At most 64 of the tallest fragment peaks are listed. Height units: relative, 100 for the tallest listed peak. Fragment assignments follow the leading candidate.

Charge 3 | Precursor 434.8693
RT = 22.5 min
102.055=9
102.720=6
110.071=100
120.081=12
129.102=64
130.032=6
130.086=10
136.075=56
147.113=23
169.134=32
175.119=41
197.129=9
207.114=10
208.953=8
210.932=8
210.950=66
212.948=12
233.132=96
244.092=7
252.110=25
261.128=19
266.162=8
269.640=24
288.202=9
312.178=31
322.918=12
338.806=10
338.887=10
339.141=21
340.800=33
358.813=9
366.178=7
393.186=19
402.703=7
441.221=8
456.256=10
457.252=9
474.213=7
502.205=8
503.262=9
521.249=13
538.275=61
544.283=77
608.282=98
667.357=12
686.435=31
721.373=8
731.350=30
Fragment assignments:
y1 +R: 175.119
y2 +H: 312.178
y3 +E: 441.221
y4 +P: 538.275
y4(2+): 269.640
b4: 503.262
y4-NH3: 521.249
y4-NH3(2+): 261.128
imm. E: 102.055
imm. H: 110.071
Peptide: KLNM[+15.9949]M[+15.9949]DPEHR
Certainty: 0.99
Elemental formula: C52H87N17O18S2
Calculated monoisotopic mass: 1301.5856 Da
Precursor mass error: +0.3 ppm
Explained intensity: 26%
Organism: Vibrio cholerae
Residues whose order the peaks leave open: K1-M4, M5-D6

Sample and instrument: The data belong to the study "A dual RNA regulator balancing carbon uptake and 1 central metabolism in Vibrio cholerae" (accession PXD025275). Sample origin: Vibrio cholerae O1 biovar El Tor str. N16961. The sample: material: cell lysate immunoprecipitate; genotype: wild type with SPA-tagged vcdP over-expression plasmid; treatment: anti-FLAG pull-down; medium: LB; time: mid-log phase. The protease here was trypsin. The instrument in this experiment was Q Exactive Plus; ions were fragmented by HCD.